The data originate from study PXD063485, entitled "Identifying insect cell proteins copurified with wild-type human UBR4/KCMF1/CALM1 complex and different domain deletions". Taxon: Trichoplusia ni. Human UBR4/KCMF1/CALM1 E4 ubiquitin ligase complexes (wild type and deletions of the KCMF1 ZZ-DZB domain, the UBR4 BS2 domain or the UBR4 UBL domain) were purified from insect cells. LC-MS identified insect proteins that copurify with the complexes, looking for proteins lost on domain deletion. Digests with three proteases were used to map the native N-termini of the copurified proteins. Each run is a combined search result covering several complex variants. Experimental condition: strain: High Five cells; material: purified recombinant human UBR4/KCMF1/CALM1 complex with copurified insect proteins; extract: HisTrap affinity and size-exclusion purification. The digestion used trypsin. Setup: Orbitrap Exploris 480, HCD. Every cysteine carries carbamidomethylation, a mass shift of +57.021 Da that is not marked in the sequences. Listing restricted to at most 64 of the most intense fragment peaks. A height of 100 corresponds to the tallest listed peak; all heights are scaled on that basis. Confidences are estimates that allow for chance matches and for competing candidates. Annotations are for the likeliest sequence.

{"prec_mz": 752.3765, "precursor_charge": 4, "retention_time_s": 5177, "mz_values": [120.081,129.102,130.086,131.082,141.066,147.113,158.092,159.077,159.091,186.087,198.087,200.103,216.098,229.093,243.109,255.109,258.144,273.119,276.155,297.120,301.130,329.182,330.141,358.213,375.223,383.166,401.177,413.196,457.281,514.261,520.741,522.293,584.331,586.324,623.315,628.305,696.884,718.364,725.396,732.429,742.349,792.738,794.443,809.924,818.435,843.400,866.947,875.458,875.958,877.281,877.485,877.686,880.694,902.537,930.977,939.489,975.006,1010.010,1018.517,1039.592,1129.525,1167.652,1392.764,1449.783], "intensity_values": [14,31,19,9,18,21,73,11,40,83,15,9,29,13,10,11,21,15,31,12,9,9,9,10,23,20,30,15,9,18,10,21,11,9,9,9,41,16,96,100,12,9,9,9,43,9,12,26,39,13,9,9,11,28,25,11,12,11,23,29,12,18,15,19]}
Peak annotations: 120.081 immonium F, 129.102 y1-H2O, 130.086 y1-NH3, 131.082 internal-AS-CO, 141.066 internal-AS-H2O, 147.113 y1, 158.092 a2, 159.077 internal-AS, 159.091 immonium W, 186.087 b2, 198.087 internal-SQ-H2O, 200.103 internal-AQ, 216.098 internal-SQ, 229.093 internal-NN, 243.109 internal-QN, 255.109 b3-H2O, 258.144 y2-H2O, 273.119 b3, 276.155 y2, 301.130 internal-NW, 329.182 internal-SQI, 330.141 internal-NNT, 358.213 internal-PLF, 375.223 y3, 383.166 b4-H2O, 401.177 b4, 457.281 internal-PLFV, 514.261 b5, 522.293 y4, 584.331 y11^2, 586.324 internal-PLFVE, 628.305 b6, 696.884 y13^2, 725.396 y14^2, 732.429 y6, 742.349 b7, 809.924 y15-NH3^2, 818.435 y15^2, 843.400 b8, 866.947 y16-NH3^2, 875.458 y16^2, 875.958 y16^2+i, 902.537 y8, 930.977 y17-NH3^2, 939.489 y17^2, 975.006 y18^2, 1010.010 y19-NH3^2, 1018.517 y19^2, 1039.592 y9, 1129.525 b11, 1167.652 y11, 1392.764 y13, 1449.783 y14
Likeliest peptide: NASQINNTQSAQNWGPQGAHGIPLFVEK [0.99]
Mods: none
Elemental formula: C131H200N40O42
Calculated monoisotopic mass: 3005.4744 Da
Mass error: +0.8 ppm
Matched intensity: 91%
Cleavages seen: 22 of 27
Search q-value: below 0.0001
Protein match: Rho GTPase-activating protein 190 isoform X1 (LOC113498072, A0A7E5VZJ4)
Position in protein: 1386-1413
Observed mass: 3005.477 Da